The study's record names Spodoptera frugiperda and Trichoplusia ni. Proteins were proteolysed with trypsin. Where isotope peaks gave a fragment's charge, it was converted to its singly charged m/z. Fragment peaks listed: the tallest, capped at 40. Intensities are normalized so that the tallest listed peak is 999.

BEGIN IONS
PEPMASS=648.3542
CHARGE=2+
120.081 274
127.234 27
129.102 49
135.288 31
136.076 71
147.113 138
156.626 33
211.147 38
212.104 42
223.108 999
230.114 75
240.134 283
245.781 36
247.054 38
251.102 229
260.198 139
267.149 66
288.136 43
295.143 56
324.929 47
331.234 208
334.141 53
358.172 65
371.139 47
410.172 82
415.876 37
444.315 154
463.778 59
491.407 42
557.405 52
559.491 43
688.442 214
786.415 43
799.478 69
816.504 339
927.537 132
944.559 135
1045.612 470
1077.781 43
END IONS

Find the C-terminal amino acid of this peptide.
K, lysine.

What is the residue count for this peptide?
It contains 11 residues.

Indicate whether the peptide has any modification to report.
No.

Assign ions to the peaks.
y1-H2O = 129.102, imm. Y = 136.076, y1 = 147.113, TQ-H2O internal = 212.104, a2 = 223.108, TQ internal = 230.114, b2 = 251.102, y2 = 260.198, y3 = 331.234, b3-H2O = 334.141, TQQ internal = 358.172, y4 = 444.315, y5 = 557.405, y6 = 688.442, y7-NH3 = 799.478, y7 = 816.504, y8-NH3 = 927.537, y8 = 944.559, y9 = 1045.612

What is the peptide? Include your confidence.
SYTQQMLLALK
Match confidence: almost certain

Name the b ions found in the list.
b2.

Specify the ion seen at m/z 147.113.
The peak at m/z 147.113 is the ion y1, which here means the last residue (K), charge 1+.

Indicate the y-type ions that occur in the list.
y1, y2, y3, y4, y5, y6, y7, y8 and y9.

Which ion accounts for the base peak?
The ion a2 accounts for m/z 223.108: the first 2 residues (SY), charge 1+, minus CO.